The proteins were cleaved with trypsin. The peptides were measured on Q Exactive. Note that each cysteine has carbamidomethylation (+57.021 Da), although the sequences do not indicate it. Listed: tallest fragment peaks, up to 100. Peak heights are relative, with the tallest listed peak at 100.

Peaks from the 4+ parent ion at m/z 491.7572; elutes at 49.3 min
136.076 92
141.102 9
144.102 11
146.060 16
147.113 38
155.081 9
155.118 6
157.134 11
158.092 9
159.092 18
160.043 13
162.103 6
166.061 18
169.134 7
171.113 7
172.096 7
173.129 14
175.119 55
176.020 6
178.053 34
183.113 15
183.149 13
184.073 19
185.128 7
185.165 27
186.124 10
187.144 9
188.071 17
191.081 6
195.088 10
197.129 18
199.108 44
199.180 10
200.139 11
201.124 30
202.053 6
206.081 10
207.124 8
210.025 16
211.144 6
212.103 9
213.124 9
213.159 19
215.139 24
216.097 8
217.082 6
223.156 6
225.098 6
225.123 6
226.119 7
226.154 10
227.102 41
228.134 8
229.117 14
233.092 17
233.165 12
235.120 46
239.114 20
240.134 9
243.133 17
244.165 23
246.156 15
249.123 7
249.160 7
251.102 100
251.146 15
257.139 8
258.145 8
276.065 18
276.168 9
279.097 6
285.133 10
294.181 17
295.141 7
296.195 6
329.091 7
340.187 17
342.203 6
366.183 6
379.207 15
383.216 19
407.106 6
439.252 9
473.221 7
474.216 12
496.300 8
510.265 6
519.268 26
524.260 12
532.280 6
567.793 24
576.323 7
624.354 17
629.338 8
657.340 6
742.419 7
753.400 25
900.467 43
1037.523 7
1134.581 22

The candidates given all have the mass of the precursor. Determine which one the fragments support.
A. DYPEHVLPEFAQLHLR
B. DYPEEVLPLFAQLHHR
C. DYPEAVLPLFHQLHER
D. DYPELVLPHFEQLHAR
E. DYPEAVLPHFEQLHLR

It is D, DYPELVLPHFEQLHAR.

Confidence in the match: 99%
Assignments:
ion	m/z
imm Y	136.076
y1-NH3	158.092
y1	175.119
y2	246.156
a2	251.102
b2	279.097
internal-PEL	340.187
internal-ELV	342.203
internal-QLH	379.207
y3	383.216
internal-PELV	439.252
y4	496.300
y8-H2O(2+)	510.265
y8(2+)	519.268
y9(2+)	567.793
y5	624.354
y6	753.400
y7	900.467
y8	1037.523
y9	1134.581